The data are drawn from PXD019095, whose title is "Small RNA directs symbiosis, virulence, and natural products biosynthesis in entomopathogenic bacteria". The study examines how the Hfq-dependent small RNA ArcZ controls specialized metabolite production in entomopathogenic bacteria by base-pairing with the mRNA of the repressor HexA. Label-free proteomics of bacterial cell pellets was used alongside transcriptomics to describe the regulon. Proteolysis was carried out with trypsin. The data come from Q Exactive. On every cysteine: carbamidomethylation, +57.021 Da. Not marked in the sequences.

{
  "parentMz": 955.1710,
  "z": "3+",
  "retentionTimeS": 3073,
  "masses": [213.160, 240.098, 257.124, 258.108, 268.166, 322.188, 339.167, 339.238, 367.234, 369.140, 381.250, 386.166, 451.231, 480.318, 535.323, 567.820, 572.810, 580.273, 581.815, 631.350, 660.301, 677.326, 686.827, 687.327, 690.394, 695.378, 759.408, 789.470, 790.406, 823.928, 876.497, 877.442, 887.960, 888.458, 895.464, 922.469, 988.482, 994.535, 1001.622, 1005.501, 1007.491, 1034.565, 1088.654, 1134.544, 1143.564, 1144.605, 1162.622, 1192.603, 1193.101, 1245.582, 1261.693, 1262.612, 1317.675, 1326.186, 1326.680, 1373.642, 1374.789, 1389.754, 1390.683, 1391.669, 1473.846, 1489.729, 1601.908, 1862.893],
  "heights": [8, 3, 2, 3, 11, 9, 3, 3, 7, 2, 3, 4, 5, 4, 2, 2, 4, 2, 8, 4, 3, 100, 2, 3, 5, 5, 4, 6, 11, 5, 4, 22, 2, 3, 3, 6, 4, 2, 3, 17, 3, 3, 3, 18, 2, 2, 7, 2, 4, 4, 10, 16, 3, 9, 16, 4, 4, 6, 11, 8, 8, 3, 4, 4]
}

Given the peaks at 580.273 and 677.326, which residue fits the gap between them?
The residue mass of proline (P) is 97.053, which matches the gap of 97.053.

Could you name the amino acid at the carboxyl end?
Arginine, written R.

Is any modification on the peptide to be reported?
No.

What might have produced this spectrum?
{"VLPAVVSVHVSGTQVQQEQSIPEEFR": "99%"}

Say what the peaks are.
y5 677.326 | y7 877.442 | y9 1134.544 | y8 1005.501 | y24(2+) isotope 1326.680 | y10 1262.612 | internal PAV 268.166 | y6 790.406 | y2 322.188 | y24(2+) 1326.186 | b2 213.160 | b15 1473.846 | internal PAVV 367.234 | y3 451.231 | b5 480.318 | b16 1601.908 | internal QQE 386.166 | y10-NH3 1245.582 | y11-NH3 1373.642 | b14 1374.789 | y16 1862.893 | y21(2+) isotope 1193.101 | y8-NH3 988.482 | internal QE-H2O 240.098 | internal QE 258.108 | b4 381.250 | b10 1001.622 | y24-NH3(2+) 1317.675 | y5(2+) 339.167 | b11 1088.654 | y11-NH3(2+) 687.327 | y5-NH3 660.301 | y12 1489.729 | internal QQ 257.124 | y11-H2O(2+) 686.827 | y21(2+) 1192.603 | y4 580.273